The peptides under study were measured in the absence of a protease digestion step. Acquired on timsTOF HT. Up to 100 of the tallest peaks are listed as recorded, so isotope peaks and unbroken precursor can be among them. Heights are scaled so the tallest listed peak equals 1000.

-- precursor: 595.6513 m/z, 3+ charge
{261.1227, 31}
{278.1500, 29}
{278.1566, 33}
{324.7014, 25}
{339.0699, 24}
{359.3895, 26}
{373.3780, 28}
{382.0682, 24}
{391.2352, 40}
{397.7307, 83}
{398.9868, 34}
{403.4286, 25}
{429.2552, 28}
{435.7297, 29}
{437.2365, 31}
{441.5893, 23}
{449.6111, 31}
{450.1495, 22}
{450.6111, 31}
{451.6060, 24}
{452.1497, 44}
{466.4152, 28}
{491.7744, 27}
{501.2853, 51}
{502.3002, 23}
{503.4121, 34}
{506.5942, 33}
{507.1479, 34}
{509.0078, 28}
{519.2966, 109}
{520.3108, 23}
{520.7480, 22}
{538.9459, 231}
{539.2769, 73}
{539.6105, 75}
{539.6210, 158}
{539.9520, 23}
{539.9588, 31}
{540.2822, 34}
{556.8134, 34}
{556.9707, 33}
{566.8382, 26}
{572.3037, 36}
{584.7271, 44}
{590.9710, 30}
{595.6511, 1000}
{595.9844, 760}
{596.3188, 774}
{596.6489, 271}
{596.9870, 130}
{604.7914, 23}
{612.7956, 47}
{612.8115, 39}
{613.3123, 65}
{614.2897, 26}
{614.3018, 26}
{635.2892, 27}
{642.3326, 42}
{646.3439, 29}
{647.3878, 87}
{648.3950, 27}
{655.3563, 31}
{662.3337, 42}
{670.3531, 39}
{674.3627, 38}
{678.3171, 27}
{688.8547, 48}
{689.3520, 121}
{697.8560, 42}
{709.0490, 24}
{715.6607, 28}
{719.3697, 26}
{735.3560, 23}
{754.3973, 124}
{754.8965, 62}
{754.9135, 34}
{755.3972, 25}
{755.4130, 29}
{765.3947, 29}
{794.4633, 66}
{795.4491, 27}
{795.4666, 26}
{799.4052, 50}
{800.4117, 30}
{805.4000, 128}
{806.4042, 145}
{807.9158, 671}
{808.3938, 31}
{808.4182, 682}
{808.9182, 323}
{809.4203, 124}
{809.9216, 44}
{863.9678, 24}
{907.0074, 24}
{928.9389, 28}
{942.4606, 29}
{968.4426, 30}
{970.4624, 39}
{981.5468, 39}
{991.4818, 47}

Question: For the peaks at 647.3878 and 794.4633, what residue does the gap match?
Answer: Difference 147.0755, in line with phenylalanine (F) (residue mass 147.0684).

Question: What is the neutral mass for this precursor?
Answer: The neutral mass is 1783.932 Da, from (m/z − 1.00728) × 3.

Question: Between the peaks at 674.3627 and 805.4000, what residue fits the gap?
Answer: The observed gap, 131.0373, agrees with the residue mass of methionine (M), 131.0405.

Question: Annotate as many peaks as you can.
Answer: y2 +MK 278.1500, y3 +I 391.2352, y4 +Q 519.2966, y5 +K 647.3878, y6 +F 794.4633, y6++ 397.7307, y11+++ 506.5942, y12++ +P 807.9158, y12+++ 538.9459, b6 674.3627, b7 +M 805.4000, b8 +W 991.4818, b11++ +FKQ 697.8560, b12++ +I 754.3973, y2-NH3 261.1227, y4-H2O 501.2853, y12-NH3++ 799.4052, b11-H2O++ 688.8547, b11-NH3++ 689.3520, parent+++ 595.6511, y12+++ 13C 539.2769, y12+++ 13C2 539.6105, parent+++ 13C 595.9844, parent+++ 13C2 596.3188, parent+++ 13C3 596.6489, y5 13C 648.3950, b12++ 13C 754.8965, b12++ 13C2 755.3972, y6 13C 795.4666, y12++ 13C 808.4182, y12++ 13C2 808.9182, y12++ 13C3 809.4203

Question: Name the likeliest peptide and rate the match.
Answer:
#1 AVPRYSMWFKQIMK - high